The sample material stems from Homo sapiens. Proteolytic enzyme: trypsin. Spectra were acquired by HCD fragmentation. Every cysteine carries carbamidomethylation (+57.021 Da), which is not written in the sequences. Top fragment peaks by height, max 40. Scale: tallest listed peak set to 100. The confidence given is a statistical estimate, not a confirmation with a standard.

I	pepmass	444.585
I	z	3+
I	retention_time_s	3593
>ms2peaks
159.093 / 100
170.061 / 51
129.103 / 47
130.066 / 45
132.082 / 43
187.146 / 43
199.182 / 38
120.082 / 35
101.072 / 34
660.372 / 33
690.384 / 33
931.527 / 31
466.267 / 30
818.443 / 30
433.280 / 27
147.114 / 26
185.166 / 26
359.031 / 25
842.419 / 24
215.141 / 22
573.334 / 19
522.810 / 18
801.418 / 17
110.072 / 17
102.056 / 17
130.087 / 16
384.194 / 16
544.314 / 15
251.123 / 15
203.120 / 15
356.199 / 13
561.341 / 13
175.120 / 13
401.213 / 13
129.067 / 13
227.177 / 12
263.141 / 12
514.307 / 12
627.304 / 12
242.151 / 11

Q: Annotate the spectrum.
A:
- y1, 147.114
- y4, 433.280
- y5, 561.341
- y6, 690.384
- y7, 818.443
- y8, 931.527
- y8++, 466.267
- y9++, 522.810
- y10++, 573.334
- b4, 514.307
- y1-H2O, 129.103
- y1-NH3, 130.087
- y5-NH3, 544.314
- y7-NH3, 801.418
- y7-NH3++, 401.213
- imm. Q, 101.072
- imm. E, 102.056
- imm. W, 159.093

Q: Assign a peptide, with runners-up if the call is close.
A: WTLLQEQKSAK 99%

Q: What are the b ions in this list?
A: b4.

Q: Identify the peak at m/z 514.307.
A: The ion at m/z 514.307 is b4, corresponding to the first 4 residues (WTLL), charge 1+.

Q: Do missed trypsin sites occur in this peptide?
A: 1; cleavage was missed after K8.